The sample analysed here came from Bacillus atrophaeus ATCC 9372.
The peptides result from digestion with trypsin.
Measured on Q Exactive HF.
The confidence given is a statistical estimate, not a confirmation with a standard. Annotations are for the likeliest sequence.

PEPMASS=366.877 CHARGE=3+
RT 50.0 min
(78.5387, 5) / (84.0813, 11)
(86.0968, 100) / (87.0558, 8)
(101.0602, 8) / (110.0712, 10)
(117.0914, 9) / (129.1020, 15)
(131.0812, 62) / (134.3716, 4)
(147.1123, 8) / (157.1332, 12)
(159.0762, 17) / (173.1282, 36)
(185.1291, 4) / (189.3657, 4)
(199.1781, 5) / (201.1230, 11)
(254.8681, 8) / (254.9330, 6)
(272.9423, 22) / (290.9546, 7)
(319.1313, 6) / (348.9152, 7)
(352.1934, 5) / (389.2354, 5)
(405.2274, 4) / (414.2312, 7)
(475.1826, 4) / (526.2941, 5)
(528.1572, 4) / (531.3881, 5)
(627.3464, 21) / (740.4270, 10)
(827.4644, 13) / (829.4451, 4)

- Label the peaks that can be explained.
  84.0813  imm K-NH3
86.0968  imm L/I
110.0712  imm H
129.1020  y1-H2O
131.0812  a2
147.1123  y1
157.1332  internal AL-CO
159.0762  b2
173.1282  internal LS-CO
185.1291  internal AL
201.1230  internal LS
389.2354  y3
405.2274  y7-H2O++
414.2312  y7++
526.2941  y4
627.3464  y5
740.4270  y6
827.4644  y7

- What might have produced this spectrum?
  SALSITHLEK
Confidence: near certain

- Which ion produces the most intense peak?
  m/z 86.0968 = imm L/I; the immonium ion of leucine or isoleucine.

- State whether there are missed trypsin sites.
  No, none.

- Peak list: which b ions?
  b2.

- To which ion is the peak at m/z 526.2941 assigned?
  The annotation at m/z 526.2941 is y4, which stands for the last 4 residues (HLEK), charge 1+.